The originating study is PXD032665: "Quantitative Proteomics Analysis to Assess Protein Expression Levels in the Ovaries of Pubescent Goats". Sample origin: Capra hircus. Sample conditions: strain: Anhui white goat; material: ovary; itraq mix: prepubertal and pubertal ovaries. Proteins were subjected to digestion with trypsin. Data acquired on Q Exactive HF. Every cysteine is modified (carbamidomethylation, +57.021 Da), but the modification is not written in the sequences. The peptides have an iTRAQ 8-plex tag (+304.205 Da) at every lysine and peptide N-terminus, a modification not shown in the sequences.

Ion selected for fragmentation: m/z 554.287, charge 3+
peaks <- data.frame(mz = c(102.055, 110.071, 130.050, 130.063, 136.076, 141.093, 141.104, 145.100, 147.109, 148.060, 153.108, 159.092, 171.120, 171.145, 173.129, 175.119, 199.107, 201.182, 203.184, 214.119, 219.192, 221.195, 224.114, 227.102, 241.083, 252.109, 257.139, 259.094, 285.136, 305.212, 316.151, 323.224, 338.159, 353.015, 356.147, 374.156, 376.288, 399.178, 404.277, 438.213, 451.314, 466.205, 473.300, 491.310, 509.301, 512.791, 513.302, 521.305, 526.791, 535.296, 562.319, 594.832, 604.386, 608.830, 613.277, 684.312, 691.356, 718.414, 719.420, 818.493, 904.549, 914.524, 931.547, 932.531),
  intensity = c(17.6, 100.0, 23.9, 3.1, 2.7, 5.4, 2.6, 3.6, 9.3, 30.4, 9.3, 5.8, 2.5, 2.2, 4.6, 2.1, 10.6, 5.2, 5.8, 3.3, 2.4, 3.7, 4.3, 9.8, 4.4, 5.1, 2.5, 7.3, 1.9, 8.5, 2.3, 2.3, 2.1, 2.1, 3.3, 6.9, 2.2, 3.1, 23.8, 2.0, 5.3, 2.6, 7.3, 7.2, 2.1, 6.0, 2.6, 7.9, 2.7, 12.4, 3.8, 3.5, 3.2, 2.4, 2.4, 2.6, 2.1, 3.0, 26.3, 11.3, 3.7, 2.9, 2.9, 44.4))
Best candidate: VSLDVNHFAPEE
Confidence in the match: confident
Other contenders: none
Chemical formula: C67[13C]7H113N18[15N]O24 | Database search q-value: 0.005 | Precursor neutral mass: 1659.839 Da | Peptide ends: one end was not made by the enzyme
Fragment annotation: imm E (102.055); imm H (110.071); y1-H2O (130.050); y1 (148.060); int. PE-CO (199.107); int. VN (214.119); int. NH-CO (224.114); int. PE (227.102); int. NH (252.109); y2-H2O (259.094); intact tag (305.212); int. SLD (316.151); y3-H2O (356.147); y3 (374.156); a1 (376.288); int. NHF (399.178); b1 (404.277); int. DVNH (466.205); b2-H2O (473.300); b2 (491.310); b7-NH3 2+ (526.791); b7 2+ (535.296); b3 (604.386); b8 2+ (608.830); b4 (719.420); b5 (818.493); b6-H2O (914.524); b6 (932.531)